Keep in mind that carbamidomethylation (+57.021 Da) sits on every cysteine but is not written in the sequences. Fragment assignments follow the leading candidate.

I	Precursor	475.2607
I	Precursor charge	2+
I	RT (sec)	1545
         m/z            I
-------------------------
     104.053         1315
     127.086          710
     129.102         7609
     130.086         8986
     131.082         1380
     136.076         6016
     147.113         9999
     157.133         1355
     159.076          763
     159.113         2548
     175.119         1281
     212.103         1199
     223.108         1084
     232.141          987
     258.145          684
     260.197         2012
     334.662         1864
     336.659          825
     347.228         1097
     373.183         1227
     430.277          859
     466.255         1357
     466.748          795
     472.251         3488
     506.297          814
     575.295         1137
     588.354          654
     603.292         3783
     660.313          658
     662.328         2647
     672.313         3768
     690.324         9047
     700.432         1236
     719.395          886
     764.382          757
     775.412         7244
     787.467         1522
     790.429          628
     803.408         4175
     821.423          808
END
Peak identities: y1+ (147.113); y2+ (260.197); y3+ (347.228); b3+ (373.183); b4+ (472.251); b5+ (603.292); b6+ (690.324); b7+ (803.408); y1-H2O+ (129.102); y1-NH3+ (130.086); b6-H2O+ (672.313); b6-H2O++ (336.659); a5+ (575.295); a6+ (662.328); a7+ (775.412); precursor-H2O++ (466.255); precursor-NH3++ (466.748); M immonium (104.053)
Possible peptides:
1. RSEVMSLK	99%
Elemental formula: C39H72N12O13S
Theoretical neutral mass: 948.5063 Da
Error: +0.6 ppm
Explained intensity: 71%
Bonds covered: 5 of 7
Neutral mass: 948.507 Da

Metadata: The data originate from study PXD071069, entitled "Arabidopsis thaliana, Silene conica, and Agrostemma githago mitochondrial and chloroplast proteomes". The sample: organism: Arabidopsis thaliana; strain: Col-0; material: purified chloroplasts from rosette leaves; time: about 9 weeks after sowing; medium: potting mix, short day (10 h light); extract: PreOmics iST lysis, S-trap tryptic digest. The digesting enzyme was trypsin. The measurements used Q Exactive HF as the mass spectrometer and HCD for fragmentation.